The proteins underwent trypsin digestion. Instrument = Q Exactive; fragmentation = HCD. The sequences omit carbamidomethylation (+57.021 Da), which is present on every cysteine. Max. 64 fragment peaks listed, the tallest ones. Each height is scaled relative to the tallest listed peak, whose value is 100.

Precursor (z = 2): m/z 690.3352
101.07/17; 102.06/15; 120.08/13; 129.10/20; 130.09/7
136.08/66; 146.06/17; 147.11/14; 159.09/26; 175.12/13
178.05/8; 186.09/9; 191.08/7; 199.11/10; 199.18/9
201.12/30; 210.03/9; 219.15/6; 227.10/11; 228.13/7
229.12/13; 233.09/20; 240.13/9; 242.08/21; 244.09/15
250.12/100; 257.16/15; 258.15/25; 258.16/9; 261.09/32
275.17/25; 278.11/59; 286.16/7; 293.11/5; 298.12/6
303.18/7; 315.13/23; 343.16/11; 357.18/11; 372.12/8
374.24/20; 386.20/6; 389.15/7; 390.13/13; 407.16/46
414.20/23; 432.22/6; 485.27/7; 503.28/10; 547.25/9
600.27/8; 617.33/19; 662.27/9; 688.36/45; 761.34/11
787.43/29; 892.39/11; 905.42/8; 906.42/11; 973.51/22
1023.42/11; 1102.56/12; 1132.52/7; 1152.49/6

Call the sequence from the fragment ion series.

Precursor (2+) at m/z 690.3352: neutral mass 1378.656 Da.

y ladder as read from the C-terminus, with water plus a proton (19.018) as the base:
y1 147.11: +128.09 = K
y2 275.17: +128.06 = Q
y3 374.24: +99.07 = V
y4 503.28: +129.04 = E
y5 617.33: +114.05 = N
y6 688.36: +71.03 = A
y7 787.43: +99.07 = V
y8 973.51: +186.08 = W
y9 1102.56: +129.05 = E
Step from the final y ion to the whole peptide (MH+): 277.10 = a gap, perhaps N + Y

Take a proton (1.007) as the start and read the b series from the N-terminus:
b2 278.11: +277.10 = a gap, perhaps N + Y
b3 407.16: +129.05 = E

Partial sequence: <gap 277.10>EWVANEVQK.

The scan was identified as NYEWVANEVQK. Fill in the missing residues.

NY accounts for the 277.10 gap (calc. 277.106).
Calculated mass 1378.652 Da; observed 1378.656 Da.

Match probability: 99%
Annotated peaks: 250.12 a2; 136.08 Y immonium; 278.11 b2; 407.16 b3; 688.36 y6; 261.09 b2-NH3; 201.12 int EV-CO; 787.43 y7; 159.09 W immonium; 275.17 y2; 258.15 y2-NH3; 414.20 int VANE; 315.13 int ANE; 973.51 y8; 129.10 y1-H2O; 374.24 y3; 617.33 y5; 101.07 Q immonium; 257.16 y2-H2O; 244.09 int NE; 102.06 E immonium; 147.11 y1; 229.12 int EV; 390.13 b3-NH3; 1102.56 y9; 357.18 int EVQ; 343.16 int NEV; 503.28 y4; 186.09 int AN; 258.16 int WV-CO; 228.13 int VQ; 130.09 y1-NH3; 485.27 y4-H2O; 286.16 int WV; 389.15 b3-H2O; 293.11 int YE